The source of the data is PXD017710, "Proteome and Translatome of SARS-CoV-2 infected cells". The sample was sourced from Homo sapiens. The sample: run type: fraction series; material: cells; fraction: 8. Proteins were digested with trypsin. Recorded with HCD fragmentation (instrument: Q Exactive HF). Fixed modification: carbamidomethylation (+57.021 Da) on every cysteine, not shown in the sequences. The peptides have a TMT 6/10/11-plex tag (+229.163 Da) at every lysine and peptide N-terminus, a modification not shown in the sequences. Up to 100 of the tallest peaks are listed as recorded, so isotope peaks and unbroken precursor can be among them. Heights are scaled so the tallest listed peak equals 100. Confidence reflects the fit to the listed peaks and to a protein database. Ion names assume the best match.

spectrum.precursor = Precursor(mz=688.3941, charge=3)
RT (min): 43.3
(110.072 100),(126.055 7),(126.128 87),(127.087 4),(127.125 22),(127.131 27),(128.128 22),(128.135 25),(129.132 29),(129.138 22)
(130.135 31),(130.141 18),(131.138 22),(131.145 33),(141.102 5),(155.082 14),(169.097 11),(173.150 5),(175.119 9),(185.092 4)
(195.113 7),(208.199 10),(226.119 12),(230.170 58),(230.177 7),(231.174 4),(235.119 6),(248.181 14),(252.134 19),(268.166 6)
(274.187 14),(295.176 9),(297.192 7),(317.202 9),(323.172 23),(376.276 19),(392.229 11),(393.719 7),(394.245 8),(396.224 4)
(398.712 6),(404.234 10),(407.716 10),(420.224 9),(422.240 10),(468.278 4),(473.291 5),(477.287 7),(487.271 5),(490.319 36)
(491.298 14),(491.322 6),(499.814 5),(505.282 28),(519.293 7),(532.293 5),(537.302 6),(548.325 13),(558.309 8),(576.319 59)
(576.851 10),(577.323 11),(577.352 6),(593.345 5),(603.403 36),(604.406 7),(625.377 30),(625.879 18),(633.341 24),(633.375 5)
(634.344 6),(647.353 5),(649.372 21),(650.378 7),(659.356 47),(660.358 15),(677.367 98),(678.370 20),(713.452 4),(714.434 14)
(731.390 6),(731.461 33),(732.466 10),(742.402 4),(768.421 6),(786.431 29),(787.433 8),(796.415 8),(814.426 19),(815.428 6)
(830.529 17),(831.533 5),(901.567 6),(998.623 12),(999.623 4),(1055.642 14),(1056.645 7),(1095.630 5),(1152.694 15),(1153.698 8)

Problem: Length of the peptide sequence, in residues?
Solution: Length: 16 residues.

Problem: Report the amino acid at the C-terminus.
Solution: Residue: lysine (K).

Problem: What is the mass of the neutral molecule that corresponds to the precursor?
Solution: 2062.160 Da; that is (m/z − 1.00728) times 3.

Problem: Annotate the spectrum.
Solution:
376.276 → y1
490.319 → y2
603.403 → y3
731.461 → y4
830.529 → y5
901.567 → y6
998.623 → y7
499.814 → y7++
1055.642 → y8
1152.694 → y9
576.851 → y9++
625.377 → y10++
317.202 → b1
404.234 → b2
505.282 → b3
576.319 → b4
677.367 → b5
814.426 → b6
407.716 → b6++
473.291 → y2-NH3
713.452 → y4-H2O
714.434 → y4-NH3
491.298 → y7-NH3++
487.271 → b3-H2O
558.309 → b4-H2O
659.356 → b5-H2O
796.415 → b6-H2O
398.712 → b6-H2O++
477.287 → a3
548.325 → a4
649.372 → a5
786.431 → a6
127.087 → internal PG-CO
141.102 → internal PA-CO
155.082 → internal PG
169.097 → internal PA
195.113 → internal PP
226.119 → internal GPA
235.119 → internal HP
252.134 → internal PPG
268.166 → internal PAV
323.172 → internal PGPA
396.224 → internal PAVQ
420.224 → internal PPGPA
422.240 → internal PGPAV
519.293 → internal PPGPAV
110.072 → imm(H)
230.170 → whole tag
126.128 → tag reporter
127.125 → tag reporter
127.131 → tag reporter
128.128 → tag reporter
128.135 → tag reporter
129.132 → tag reporter
129.138 → tag reporter
130.135 → tag reporter
130.141 → tag reporter
131.138 → tag reporter
131.145 → tag reporter
231.174 → whole tag 13C
491.322 → y2 13C
577.323 → b4 13C
577.352 → y9++ 13C
604.406 → y3 13C
625.879 → y10++ 13C
650.378 → a5 13C
660.358 → b5-H2O 13C
678.370 → b5 13C
732.466 → y4 13C
787.433 → a6 13C
815.428 → b6 13C
831.533 → y5 13C
999.623 → y7 13C
1056.645 → y8 13C
1153.698 → y9 13C

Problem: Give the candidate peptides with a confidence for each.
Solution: SSTATHPPGPAVQLNK (99%)

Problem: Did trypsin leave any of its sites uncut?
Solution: None present.

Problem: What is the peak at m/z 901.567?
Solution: mz=901.567; ion=y6; description=the last 6 residues (AVQLNK), charge 1+

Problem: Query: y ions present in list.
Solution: y1, y2, y3, y4, y5, y6, y7, y8, y9 and y10.

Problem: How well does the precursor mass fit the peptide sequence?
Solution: Since the calculated m/z is 688.3932, the error works out to +1.3 ppm.